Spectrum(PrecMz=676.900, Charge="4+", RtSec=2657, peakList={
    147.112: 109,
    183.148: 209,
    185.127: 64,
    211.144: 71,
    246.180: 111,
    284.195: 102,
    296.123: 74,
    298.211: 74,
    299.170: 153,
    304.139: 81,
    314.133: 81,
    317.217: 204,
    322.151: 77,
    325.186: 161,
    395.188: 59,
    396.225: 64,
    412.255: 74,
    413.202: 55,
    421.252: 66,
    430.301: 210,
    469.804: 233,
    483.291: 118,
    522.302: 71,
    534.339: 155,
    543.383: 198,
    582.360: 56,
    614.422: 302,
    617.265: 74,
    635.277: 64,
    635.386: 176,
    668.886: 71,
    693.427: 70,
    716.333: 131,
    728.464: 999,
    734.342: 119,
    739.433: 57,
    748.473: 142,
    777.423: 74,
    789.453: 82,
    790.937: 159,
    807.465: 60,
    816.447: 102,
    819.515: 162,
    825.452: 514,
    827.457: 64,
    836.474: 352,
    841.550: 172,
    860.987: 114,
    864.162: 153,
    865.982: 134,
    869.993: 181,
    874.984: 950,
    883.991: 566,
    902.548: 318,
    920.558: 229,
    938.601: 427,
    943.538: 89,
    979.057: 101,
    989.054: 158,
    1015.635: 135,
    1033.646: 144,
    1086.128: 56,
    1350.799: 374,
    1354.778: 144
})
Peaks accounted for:
ion	m/z
y1	147.112
y2	246.180
y3	317.217
y4	430.301
y5	543.383
y6	614.422
y7	728.464
y8	841.550
y9	938.601
y9 2+	469.804
y13	1350.799
y16 2+	836.474
y18 2+	943.538
y19 2+	979.057
y21 2+	1086.128
b3	284.195
b5	534.339
b6	635.386
b7	748.473
b8	819.515
b9	920.558
b10	1033.646
b13	1354.778
b15 2+	790.937
b17 2+	883.991
b19 2+	989.054
b9-H2O	902.548
b10-H2O	1015.635
b13-H2O 2+	668.886
b16-H2O 2+	825.452
b17-H2O 2+	874.984
internal-LP-CO	183.148
internal-LA	185.127
internal-LP	211.144
internal-PES-H2O	296.123
internal-ALL	298.211
internal-INA	299.170
internal-PSH-H2O	304.139
internal-PES	314.133
internal-PSH	322.151
internal-PIN	325.186
internal-PINA	396.225
internal-INAL	412.255
internal-PESV	413.202
internal-GLLH	421.252
internal-PSHPES	635.277
Best match: IGLLHTLATLPSHPESVPINALLAVK
How sure: 0.99
Modified residues: none; Calculated monoisotopic mass: 2703.5687 Da; Intensity explained: 85%; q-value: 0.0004; Observed mass: 2703.571 Da; Order not shown by the fragments: I1-L3, L4-H5, P11-H13, P14-E15, S16-V17

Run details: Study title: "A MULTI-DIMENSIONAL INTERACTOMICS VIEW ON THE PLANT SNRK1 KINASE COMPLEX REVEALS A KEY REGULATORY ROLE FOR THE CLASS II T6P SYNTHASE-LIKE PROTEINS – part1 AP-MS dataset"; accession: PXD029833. Sample origin: Arabidopsis thaliana. The enzyme used for digestion was trypsin.